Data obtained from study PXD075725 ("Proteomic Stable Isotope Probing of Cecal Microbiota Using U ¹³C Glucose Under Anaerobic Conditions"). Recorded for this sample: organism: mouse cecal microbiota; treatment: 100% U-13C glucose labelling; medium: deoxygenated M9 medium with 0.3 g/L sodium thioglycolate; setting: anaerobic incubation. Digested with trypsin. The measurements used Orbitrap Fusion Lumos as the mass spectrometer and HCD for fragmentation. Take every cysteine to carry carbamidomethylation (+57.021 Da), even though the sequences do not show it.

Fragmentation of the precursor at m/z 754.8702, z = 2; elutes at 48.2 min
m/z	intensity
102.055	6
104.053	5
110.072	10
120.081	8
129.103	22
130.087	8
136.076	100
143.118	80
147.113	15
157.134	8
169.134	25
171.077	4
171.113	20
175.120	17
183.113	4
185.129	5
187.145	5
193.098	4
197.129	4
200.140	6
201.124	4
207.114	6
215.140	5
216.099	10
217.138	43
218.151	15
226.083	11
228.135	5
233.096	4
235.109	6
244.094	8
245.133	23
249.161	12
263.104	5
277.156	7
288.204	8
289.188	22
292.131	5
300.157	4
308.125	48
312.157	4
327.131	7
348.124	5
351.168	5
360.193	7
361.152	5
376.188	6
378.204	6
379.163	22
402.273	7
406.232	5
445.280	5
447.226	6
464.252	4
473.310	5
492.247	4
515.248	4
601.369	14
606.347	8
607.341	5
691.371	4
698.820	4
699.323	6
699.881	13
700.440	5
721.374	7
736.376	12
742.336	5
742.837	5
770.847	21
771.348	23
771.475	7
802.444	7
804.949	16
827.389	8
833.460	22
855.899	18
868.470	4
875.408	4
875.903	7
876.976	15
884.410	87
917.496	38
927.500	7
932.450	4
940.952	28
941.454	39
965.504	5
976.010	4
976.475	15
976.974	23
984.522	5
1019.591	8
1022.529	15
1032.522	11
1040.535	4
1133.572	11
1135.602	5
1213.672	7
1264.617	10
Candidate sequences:
1. IMMTDPVDSLGTTK - 0.90
Theoretical neutral mass: 1507.7262 Da | Precursor mass error: -0.2 ppm | Matched intensity: 16% | Precursor neutral mass: 1507.726 Da | Stretches of unproven order: I1-M2, P6-V7, S9-L10, G11-T13
Peak identities:
  217.138 a2
  917.496 y9
  245.133 b2
  129.103 y1-H2O
  147.113 y1
  1032.522 y10
  1133.572 y11
  1264.617 y12
  606.347 y6
  130.087 y1-NH3
  721.374 y7
  406.232 y4
  104.053 immonium M
Probable co-eluting peptide: SGYALGGLGSGICTNDEEFRR (3+, m/z 753.69): y1 175.120, b3 308.125, b4 379.163, b5 492.247, y5 736.376